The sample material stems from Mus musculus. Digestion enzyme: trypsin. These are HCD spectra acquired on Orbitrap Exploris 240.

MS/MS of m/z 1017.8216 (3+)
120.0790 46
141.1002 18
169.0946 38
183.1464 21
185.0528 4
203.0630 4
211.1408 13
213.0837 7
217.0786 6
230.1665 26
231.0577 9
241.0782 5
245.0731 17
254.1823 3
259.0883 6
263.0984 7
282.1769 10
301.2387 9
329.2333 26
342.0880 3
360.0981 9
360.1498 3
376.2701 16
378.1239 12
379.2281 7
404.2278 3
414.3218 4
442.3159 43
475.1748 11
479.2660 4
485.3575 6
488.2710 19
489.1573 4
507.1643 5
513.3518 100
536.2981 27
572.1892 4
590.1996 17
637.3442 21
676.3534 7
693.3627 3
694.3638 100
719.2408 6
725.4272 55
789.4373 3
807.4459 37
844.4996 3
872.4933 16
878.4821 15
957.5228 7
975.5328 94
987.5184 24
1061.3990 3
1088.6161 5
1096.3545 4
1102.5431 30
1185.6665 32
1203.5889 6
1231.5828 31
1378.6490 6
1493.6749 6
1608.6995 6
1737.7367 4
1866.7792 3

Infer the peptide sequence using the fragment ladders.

The precursor appears at m/z 1017.8216 with charge 3+; its neutral mass is 3050.443 Da.

y series, C-terminal residue first, counted from water plus a proton (19.018):
y1 376.2701: +357.2523 = K(+229.16)
y2 536.2981: +160.0280 = C(+57.02)
y3 637.3442: +101.0461 = T
y4 694.3638: +57.0196 = G
y5 807.4459: +113.0821 = L/I
y6 878.4821: +71.0362 = A
y7 975.5328: +97.0507 = P
y8 1088.6161: +113.0833 = L/I
y9 1185.6665: +97.0504 = P
Delta (MH+ - last y): 1865.78 = residues left unassigned

b series, N-terminal residue first, counted from a proton (1.007):
b1 329.2333: +328.2260 = V with the terminal +229.16
b2 442.3159: +113.0826 = L/I
b3 513.3518: +71.0359 = A
b5 725.4272: +212.0754 = maybe D + P; order not shown
b6 872.4933: +147.0661 = F
b7 987.5184: +115.0251 = D
b8 1102.5431: +115.0247 = D
b9 1231.5828: +129.0397 = E
b10 1378.6490: +147.0662 = F
b11 1493.6749: +115.0259 = D
b12 1608.6995: +115.0246 = D
b13 1737.7367: +129.0372 = E
b14 1866.7792: +129.0425 = E

Partial sequence: (+229.16)-VLA[212.0754]FDDEFDDEEPLPALGTC(+57.02)K(+229.16). L = Leu or Ile.

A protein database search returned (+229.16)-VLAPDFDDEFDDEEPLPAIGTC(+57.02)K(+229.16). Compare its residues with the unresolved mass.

- PD: calculated 212.080, observed 212.0754
The peptide's calculated mass is 3050.484 Da.

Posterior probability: 99%
Peak assignments: 513.35 = b(3)+, 694.36 = y(4)+, 975.53 = y(7)+, 725.43 = b(5)+, 120.08 = F immonium, 442.32 = b(2)+, 169.09 = int. AP, 807.45 = y(5)+, 1185.67 = y(9)+, 1231.58 = b(9)+, 1102.54 = b(8)+, 536.30 = y(2)+, 329.23 = b(1)+, 230.17 = intact tag, 987.52 = b(7)+, 183.15 = int. PL-CO, 637.34 = y(3)+, 488.27 = y(7)++, 141.10 = int. AP-CO, 590.20 = int. PDFDD, 245.07 = int. DE, 376.27 = y(1)+, 872.49 = b(6)+, 878.48 = y(6)+, 211.14 = int. PL, 378.12 = int. DFD, 475.17 = int. PDFD, 282.18 = int. LAP, 231.06 = int. DD, 301.24 = a(1)+, 360.10 = int. DDE, 676.35 = y(4)-H2O+, 213.08 = int. PD, 379.23 = int. PLPA, 263.10 = int. DF, 957.52 = y(7)-H2O+, 1493.67 = b(11)+, 1203.59 = a(9)+, 1608.70 = b(12)+, 485.36 = a(3)+, 259.09 = int. EE, 217.08 = int. DE-CO, 1378.65 = b(10)+, 719.24 = int. PDFDDE, 507.16 = int. FDDE, 1088.62 = y(8)+, 241.08 = int. EE-H2O, 479.27 = y(7)-H2O++, 414.32 = a(2)+, 1737.74 = b(13)+, 203.06 = int. DD-CO, 1866.78 = b(14)+, 342.09 = int. DDE-H2O, 844.50 = a(6)+, 789.44 = y(5)-H2O+, 404.23 = y(5)++, 360.15 = int. PDF